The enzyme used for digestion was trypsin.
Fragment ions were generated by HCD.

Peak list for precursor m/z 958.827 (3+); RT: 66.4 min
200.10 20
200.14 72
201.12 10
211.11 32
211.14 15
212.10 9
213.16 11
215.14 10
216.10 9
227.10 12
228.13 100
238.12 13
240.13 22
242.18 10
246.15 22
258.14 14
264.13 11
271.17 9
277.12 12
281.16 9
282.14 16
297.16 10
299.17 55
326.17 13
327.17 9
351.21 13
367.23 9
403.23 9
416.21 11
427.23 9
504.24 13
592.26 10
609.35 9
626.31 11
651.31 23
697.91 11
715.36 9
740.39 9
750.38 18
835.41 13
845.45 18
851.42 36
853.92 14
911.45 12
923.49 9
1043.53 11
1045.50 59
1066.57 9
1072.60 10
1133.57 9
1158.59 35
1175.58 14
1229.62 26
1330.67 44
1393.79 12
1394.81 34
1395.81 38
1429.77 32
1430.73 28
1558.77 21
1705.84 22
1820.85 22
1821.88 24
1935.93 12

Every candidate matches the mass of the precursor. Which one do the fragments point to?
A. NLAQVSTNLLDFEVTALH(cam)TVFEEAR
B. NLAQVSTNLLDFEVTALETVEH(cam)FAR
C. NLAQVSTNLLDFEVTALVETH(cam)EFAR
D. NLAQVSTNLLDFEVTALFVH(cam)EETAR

The answer is A, NLAQVSTNLLDFEVTALH(cam)TVFEEAR.

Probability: 90%
Explained peaks: 246.15 is y2; 504.24 is y4; 651.31 is y5; 750.38 is y6; 851.42 is y7; 1045.50 is y8; 1158.59 is y9; 1229.62 is y10; 1330.67 is y11; 1429.77 is y12; 715.36 is y12^2; 1558.77 is y13; 1705.84 is y14; 1820.85 is y15; 228.13 is b2; 299.17 is b3; 427.23 is b4; 211.11 is b2-NH3; 281.16 is b3-H2O; 282.14 is b3-NH3; 923.49 is b9-H2O; 200.14 is a2; 271.17 is a3; 200.10 is internal-AQ; 201.12 is internal-VT; 216.10 is internal-TN; 277.12 is internal-FE; 416.21 is internal-QVST